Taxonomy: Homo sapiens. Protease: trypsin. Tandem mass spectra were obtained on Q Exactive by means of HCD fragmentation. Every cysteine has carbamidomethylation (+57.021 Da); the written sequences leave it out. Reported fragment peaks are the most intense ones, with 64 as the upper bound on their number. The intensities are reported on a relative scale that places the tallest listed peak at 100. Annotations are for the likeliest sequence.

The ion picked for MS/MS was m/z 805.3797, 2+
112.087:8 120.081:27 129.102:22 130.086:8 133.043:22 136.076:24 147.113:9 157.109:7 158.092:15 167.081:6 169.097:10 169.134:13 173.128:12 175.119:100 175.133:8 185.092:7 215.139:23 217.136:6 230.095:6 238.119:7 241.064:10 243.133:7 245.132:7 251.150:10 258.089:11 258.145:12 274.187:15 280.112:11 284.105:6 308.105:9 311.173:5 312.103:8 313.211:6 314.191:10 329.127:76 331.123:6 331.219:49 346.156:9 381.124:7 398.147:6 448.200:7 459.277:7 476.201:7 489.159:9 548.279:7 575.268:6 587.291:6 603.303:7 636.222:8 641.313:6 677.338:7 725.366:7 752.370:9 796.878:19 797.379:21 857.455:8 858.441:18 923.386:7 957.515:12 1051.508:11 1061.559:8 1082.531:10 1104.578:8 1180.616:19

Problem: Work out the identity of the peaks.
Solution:
112.087 → R-NH3 immonium
120.081 → F immonium
133.043 → a1
157.109 → y1-H2O
158.092 → y1-NH3
169.097 → internal PA
175.119 → y1
215.139 → internal TI
230.095 → a2
258.089 → b2
258.145 → internal VGT
280.112 → internal CF-CO
308.105 → internal CF
313.211 → y2-H2O
314.191 → y2-NH3
329.127 → b3
331.219 → y2
489.159 → b4
587.291 → y5-NH3
636.222 → b5
641.313 → y11++
725.366 → y13++
796.878 → parent-NH3++
797.379 → parent-NH3++ M+1
857.455 → y8-H2O
858.441 → y8-NH3
957.515 → y9-NH3
1104.578 → y10-NH3

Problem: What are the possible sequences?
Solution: {"CPACFVGTITGDRR": "99%"}

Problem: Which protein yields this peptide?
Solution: Phosphoribosylformylglycinamidine synthase (PFAS, O15067), residues 584 to 597.

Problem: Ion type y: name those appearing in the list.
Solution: y1, y2, y11 and y13.